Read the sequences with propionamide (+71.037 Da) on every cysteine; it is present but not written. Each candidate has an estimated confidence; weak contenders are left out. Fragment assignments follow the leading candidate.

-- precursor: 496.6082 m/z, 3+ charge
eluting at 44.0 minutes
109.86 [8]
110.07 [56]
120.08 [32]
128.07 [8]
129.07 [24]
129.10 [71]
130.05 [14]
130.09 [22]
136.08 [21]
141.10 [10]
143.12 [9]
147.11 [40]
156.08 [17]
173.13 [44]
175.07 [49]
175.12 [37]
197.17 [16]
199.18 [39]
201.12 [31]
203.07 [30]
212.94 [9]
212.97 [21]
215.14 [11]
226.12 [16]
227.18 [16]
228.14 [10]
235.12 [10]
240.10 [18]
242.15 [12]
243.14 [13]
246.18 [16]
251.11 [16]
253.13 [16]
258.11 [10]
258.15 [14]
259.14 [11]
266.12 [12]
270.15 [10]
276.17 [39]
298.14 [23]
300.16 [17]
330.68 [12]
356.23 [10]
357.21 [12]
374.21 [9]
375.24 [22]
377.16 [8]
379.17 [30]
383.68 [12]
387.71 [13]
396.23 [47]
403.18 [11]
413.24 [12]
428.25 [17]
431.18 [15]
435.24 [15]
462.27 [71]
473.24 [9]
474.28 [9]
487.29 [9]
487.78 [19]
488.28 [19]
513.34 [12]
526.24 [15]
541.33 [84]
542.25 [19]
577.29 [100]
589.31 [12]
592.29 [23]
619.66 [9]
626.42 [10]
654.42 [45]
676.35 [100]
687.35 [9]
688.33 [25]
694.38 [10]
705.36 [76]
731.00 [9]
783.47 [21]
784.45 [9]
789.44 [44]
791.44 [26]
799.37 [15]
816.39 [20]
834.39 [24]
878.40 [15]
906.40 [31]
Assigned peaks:
- 175.12: y1
- 276.17: y2
- 375.24: y3
- 462.27: y4
- 577.29: y5
- 705.36: y6
- 834.39: y7
- 428.25: b4
- 541.33: b5
- 654.42: b6
- 783.47: b7
- 259.14: y2-NH3
- 687.35: y6-H2O
- 688.33: y6-NH3
- 816.39: y7-H2O
- 141.10: b3-H2O 2+
- 513.34: a5
- 300.16: int(IGE)
- 413.24: int(IGEL)
Interpretation: KIGELLEQDSVTR
Estimated probability: 0.99
Modifications: none
Formula: C63H110N18O23
Monoisotopic mass: 1486.7991 Da
Cleavages seen: 9 of 12
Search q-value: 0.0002
Source protein: ADP-ribosylhydrolase ARH3 (ADPRS, Q3SYV9)
Organism: Bos taurus
Measured neutral mass: 1486.803 Da

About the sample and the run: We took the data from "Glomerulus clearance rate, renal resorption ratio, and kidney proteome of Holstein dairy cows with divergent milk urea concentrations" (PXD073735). This one is from Bos taurus. Experimental condition: strain: German Holstein; material: kidney cortex and medulla; medium: total mixed ration, 15% crude protein. Peptides were produced with trypsin as the protease. The mass spectrometer was Q Exactive HF.